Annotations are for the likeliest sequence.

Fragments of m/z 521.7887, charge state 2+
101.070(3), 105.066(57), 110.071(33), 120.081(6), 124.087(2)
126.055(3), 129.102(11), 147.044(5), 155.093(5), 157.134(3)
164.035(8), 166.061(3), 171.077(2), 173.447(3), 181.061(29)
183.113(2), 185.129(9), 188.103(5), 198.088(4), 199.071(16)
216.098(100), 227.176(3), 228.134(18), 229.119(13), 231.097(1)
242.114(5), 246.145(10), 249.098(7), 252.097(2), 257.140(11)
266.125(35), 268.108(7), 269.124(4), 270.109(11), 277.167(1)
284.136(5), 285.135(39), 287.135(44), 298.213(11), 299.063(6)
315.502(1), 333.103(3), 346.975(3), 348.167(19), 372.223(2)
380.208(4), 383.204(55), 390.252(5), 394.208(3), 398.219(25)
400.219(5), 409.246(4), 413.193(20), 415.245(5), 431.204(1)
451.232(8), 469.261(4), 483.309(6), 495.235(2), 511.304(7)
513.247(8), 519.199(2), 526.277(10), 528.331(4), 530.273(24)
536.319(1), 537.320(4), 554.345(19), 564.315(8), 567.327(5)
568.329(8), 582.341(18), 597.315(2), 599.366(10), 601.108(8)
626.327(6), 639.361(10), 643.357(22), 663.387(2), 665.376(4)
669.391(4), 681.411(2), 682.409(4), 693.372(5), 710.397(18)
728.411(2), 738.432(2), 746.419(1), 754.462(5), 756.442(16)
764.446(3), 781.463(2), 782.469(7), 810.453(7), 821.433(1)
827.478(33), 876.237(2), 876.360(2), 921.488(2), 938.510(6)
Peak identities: y2 +QV (246.145), y3 +H (383.204), y4 +F (530.273), y5 +L (643.357), y6 +L (756.442), y7 +A (827.478), b2 +SQ (216.098), b3 +A (287.135), b4 +L (400.219), y2-H2O (228.134), y2-NH3 (229.119), y4-NH3 (513.247), y5-NH3 (626.327), y7-NH3 (810.453), y8-NH3 (938.510), b2-H2O (198.088), b2-NH3 (199.071), b3-H2O (269.124), b3-NH3 (270.109), a2 (188.103), a4 (372.223), internal-AL-CO (157.134), internal-AL (185.129), internal-LL (227.176), internal-FH-CO (257.140), internal-HQ (266.125), internal-FH (285.135), internal-ALL (298.213), internal-LFH (398.219), internal-FHQ (413.193), internal-LLFH (511.304), internal-LFHQ (526.277), immonium Q (101.070), immonium H (110.071), immonium F (120.081)
Peptide: SQALLFHQV, 99%
Elemental formula: C48H75N13O13
Monoisotopic mass: 1041.5607 Da
Precursor error: +2.0 ppm
Explained intensity: 61%
Bonds covered: 6 of 8
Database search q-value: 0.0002
Protein: Solute carrier family 12 member 9 (SLC12A9, Q9BXP2)
Taxon: Homo sapiens
Measured neutral mass: 1041.563 Da

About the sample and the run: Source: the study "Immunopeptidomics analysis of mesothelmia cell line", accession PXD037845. Organism: Homo sapiens. HLA class I immunopeptidome of a patient-derived epithelioid mesothelioma cell line, explored to find candidate tumor antigens (cancer testis antigens, endogenous retrovirus-derived and modified peptides) for vaccines. HLA-I peptides were immunoprecipitated from one cell line and fractionated into 10 pooled RP-HPLC fractions, each analysed by LC-MS/MS. Undigested sample; no protease applied. Acquired on Orbitrap Fusion.